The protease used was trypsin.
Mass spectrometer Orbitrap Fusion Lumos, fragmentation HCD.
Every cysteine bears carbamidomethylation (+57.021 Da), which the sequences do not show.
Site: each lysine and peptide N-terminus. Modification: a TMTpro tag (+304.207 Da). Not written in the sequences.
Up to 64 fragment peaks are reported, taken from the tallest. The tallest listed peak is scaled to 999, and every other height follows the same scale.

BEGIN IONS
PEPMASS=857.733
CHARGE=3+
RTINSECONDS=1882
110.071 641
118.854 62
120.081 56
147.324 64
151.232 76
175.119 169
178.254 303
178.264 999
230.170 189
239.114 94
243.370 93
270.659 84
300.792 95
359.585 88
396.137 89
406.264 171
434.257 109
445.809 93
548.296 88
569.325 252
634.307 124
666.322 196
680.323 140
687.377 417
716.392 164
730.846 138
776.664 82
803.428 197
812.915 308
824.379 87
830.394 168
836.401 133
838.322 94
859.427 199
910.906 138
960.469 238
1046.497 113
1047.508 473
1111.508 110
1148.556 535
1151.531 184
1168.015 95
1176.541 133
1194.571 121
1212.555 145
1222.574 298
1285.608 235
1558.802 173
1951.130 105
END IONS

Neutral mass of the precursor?
2570.177 Da = 3 × (m/z − 1.00728).

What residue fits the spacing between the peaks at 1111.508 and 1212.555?
With a residue mass of 101.048, threonine (T) matches the gap of 101.047.

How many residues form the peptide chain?
21 residues.

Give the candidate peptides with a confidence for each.
TYFSCTSAHTSTGDGTAM(ox)VTR
P(correct): 0.99

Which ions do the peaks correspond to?
imm(H): 110.071
imm(F): 120.081
y1: 175.119
b1: 406.264
b2: 569.325
b9^2: 680.323
y7-CH4SO: 687.377
b3: 716.392
b10^2: 730.846
b4: 803.428
p-CH4SO^3: 836.401
y9-CH4SO: 859.427
b14^2: 910.906
b6-H2O: 1046.497
y11-CH4SO: 1047.508
y11: 1111.508
y12-CH4SO: 1148.556
b7: 1151.531
y12: 1212.555
b8: 1222.574
y13-CH4SO: 1285.608

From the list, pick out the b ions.
b1, b2, b3, b4, b7, b8, b9, b10 and b14.

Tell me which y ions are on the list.
y1, y11 and y12.

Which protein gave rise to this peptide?
Succinate dehydrogenase [ubiquinone] flavoprotein subunit, mitochondrial (Sdha, Q8K2B3), residues 262 to 282.

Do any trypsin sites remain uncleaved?
Missed sites: 0.